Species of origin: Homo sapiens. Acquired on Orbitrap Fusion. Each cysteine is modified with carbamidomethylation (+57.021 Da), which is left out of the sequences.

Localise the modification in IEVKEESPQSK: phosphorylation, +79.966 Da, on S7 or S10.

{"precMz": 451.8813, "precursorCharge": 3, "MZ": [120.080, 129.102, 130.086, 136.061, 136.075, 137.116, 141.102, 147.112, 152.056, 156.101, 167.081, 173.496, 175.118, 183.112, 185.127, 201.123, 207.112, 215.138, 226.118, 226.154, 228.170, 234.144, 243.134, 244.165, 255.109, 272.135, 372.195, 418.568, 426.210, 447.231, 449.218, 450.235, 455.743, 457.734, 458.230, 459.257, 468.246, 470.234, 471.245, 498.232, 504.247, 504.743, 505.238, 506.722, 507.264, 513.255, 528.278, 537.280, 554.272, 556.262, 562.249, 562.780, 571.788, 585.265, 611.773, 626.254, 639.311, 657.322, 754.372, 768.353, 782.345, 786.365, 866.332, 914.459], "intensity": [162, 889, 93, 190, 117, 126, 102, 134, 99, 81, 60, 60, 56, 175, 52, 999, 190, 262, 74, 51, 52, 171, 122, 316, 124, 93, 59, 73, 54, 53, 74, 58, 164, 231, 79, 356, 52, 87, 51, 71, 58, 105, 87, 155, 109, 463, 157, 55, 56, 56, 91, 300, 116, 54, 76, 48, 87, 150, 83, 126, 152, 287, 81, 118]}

y2 at 234.144 and y4 at 459.257: consistent with S7, not with S10. So it is S7: IEVKEES[Phospho]PQSK.

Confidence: 99%
Assigned peaks: 129.10 y1-H2O, 130.09 y1-NH3, 147.11 y1, 215.14 a2, 234.14 y2, 243.13 b2, 457.73 y8-H3PO4(2+), 458.23 y8-H3PO4(2+) 13C, 459.26 y4, 506.72 y8(2+), 507.26 y9-H3PO4(2+), 528.28 y5-H3PO4, 571.79 y10-H3PO4(2+), 611.77 y10-H2O(2+), 626.25 y5, 657.32 y6-H3PO4, 786.37 y7-H3PO4, 866.33 y7-H2O, 914.46 y8-H3PO4